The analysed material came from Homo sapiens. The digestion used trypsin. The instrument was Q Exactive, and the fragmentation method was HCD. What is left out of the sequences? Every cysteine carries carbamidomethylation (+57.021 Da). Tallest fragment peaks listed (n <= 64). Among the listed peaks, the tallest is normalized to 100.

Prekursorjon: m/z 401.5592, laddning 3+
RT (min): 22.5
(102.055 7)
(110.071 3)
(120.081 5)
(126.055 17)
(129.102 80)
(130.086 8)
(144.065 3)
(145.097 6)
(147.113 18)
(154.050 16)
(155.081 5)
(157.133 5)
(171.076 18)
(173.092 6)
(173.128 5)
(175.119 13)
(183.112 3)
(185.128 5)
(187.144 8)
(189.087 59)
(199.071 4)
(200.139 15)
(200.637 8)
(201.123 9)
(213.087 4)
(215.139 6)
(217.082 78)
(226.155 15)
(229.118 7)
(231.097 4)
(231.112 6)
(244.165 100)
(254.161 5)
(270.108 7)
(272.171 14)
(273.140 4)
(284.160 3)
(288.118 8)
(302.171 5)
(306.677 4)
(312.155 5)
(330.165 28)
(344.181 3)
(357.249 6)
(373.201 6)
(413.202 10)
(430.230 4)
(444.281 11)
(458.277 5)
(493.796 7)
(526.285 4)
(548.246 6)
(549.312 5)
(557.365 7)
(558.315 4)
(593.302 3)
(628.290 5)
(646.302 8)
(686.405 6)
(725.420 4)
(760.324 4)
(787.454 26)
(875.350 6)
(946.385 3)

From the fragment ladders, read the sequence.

The precursor ion (m/z 401.5592, charge 3+) has a neutral mass of 1201.656 Da.

From the C-terminus, the y series, with water plus one proton (19.018) as its origin:
y1 147.113: +128.095 = K
y2 244.165: +97.052 = P
y3 357.249: +113.084 = L/I
y4 444.281: +87.032 = S
y5 557.365: +113.084 = L/I
y6 686.405: +129.040 = E
y7 787.454: +101.049 = T
Last y ion to whole peptide (MH+): 415.21 = an open gap

For the b series, read from the N-terminus and start from a proton (1.007):
b2 217.082: +216.075 = a gap that fits D + T, or E + S (order open)
b3 288.118: +71.036 = A
b(n) 646.302: +358.184 = an open gap

Joining the ladders at b 288.118 and y 787.454: 128.10 = K

Sequence with mass gaps: (216.075 Da)AKTELSLPK. Any L could be I.

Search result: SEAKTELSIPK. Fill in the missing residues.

216.075: SE, 216.075 by calculation
Peptide mass: 1201.655 Da (calculated).

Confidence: 0.99
Assignments:
- 147.113: y1
- 244.165: y2
- 357.249: y3
- 444.281: y4
- 557.365: y5
- 686.405: y6
- 787.454: y7
- 458.277: y8(2+)
- 493.796: y9(2+)
- 558.315: y10(2+)
- 217.082: b2
- 288.118: b3
- 646.302: b6
- 129.102: y1-H2O
- 130.086: y1-NH3
- 226.155: y2-H2O
- 549.312: y10-H2O(2+)
- 199.071: b2-H2O
- 270.108: b3-H2O
- 628.290: b6-H2O
- 189.087: a2
- 173.128: LS-CO internal
- 183.112: LS-H2O internal
- 200.139: AK internal
- 201.123: LS internal
- 213.087: TE-H2O internal
- 231.097: TE internal
- 312.155: ELS-H2O internal
- 330.165: ELS internal
- 344.181: TEL internal
- 430.230: EAKT internal
- 102.055: imm E